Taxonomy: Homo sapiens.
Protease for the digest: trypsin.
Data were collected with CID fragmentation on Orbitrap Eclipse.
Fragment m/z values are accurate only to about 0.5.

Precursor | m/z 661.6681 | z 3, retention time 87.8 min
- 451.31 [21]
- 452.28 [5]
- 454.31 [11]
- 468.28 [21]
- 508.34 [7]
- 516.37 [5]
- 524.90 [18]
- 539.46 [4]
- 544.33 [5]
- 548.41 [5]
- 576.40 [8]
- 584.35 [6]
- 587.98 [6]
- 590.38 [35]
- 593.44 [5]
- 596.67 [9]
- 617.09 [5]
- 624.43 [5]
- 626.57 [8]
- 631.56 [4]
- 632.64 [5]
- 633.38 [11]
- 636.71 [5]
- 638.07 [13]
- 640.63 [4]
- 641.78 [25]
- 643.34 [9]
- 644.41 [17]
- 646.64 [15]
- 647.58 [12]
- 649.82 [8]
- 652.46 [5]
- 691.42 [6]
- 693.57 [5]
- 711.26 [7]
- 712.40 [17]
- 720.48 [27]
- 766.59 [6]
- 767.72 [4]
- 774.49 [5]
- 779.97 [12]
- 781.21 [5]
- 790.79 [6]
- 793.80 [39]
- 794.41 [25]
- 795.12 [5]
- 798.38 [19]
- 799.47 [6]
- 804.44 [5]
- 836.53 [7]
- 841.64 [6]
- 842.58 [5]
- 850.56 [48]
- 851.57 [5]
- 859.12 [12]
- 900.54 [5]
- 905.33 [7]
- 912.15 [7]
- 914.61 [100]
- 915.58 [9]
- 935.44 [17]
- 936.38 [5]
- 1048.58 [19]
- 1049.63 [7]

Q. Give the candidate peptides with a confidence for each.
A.
1) [+304.2071]-FC[+57.0215]ADHPFLFFIQH - 99%

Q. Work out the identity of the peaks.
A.
| m/z | ion |
|---|---|
| 468.28 | b5 2+ |
| 524.90 | y8 2+ |
| 544.33 | y4 |
| 590.38 | b7 2+ |
| 593.44 | y9 2+ |
| 638.07 | b8-H2O 2+ |
| 646.64 | b8 2+ |
| 691.42 | y5 |
| 720.48 | b9 2+ |
| 793.80 | b10 2+ |
| 798.38 | b4 |
| 799.47 | b4 isotope |
| 804.44 | y6 |
| 850.56 | b11 2+ |
| 914.61 | b12 2+ |
| 935.44 | b5 |
| 936.38 | b5 isotope |
| 1048.58 | y8 |
| 1049.63 | y8 isotope |

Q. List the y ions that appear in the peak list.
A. y4, y5, y6, y8 and y9.

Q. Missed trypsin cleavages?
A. None were missed.

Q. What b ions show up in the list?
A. b4, b5, b7, b8, b9, b10, b11 and b12.